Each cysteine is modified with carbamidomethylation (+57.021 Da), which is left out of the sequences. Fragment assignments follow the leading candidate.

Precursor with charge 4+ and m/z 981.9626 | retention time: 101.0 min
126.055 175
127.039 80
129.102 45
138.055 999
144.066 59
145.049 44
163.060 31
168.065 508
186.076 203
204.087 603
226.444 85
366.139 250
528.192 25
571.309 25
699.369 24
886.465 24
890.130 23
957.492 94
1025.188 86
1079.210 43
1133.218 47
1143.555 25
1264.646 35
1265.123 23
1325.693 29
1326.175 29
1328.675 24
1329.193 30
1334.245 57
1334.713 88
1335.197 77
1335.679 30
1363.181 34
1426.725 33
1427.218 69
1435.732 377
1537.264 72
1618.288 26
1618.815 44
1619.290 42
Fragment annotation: no assignments
Assignment: unassigned
Neutral mass: 3923.821 Da

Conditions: The material is from Homo sapiens. Conditions of this sample: material: decellularized placental extracellular matrix. The proteins underwent trypsin digestion. The peptides were measured on Orbitrap Exploris 480.